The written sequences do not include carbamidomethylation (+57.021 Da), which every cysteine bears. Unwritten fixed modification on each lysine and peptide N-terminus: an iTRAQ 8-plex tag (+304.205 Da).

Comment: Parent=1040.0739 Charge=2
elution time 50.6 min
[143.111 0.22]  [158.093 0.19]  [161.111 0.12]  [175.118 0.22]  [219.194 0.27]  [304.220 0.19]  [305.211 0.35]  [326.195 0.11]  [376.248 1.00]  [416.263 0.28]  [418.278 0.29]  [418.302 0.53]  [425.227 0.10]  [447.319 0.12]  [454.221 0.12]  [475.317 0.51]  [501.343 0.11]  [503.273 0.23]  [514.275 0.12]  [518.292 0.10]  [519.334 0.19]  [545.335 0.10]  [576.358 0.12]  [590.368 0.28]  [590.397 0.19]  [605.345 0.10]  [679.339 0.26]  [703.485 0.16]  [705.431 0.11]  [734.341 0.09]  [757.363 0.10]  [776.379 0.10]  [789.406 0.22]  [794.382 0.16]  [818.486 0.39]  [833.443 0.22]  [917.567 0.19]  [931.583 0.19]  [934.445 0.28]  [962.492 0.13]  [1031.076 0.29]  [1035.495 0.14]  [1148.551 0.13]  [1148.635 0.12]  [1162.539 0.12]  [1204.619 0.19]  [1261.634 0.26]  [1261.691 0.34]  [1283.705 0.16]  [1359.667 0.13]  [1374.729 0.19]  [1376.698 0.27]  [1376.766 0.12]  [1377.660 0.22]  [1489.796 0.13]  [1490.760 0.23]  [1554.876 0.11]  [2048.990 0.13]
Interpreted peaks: 175.12: y1 +R, 416.26: y3 +IQ, 934.45: y8, 1035.50: y9 +T, 1148.55: y10 +L, 1261.63: y11 +I, 1376.70: y12 +D, 1489.80: y13 +I, 418.30: b1 +L, 519.33: b2 +T, 818.49: b5 +AID, 931.58: b6 +I, 158.09: y1-NH3, 1359.67: y12-NH3, 501.34: b2-H2O, 1031.08: prec-H2O^2+, 305.21: intact tag
Peptide call: LTAIDILTTCAADIQR
Confidence: firm
Modified residues: only the fixed ones
Formula: C82[13C]7H155N24[15N]O29S
Error: -0.8 ppm
Matched intensity: 34%
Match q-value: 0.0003
Protein: U5 small nuclear ribonucleoprotein 200 kDa helicase (SNRNP200, A0ABI7YFE0)
Residues: 1571-1586
Species: Felis catus
Order taken from the database: T9-D13, I14-Q15

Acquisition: The sample is from Felis catus. Recorded for this sample: time: 7 days post-infection. Cleaved with trypsin. Source instrument: TripleTOF 5600.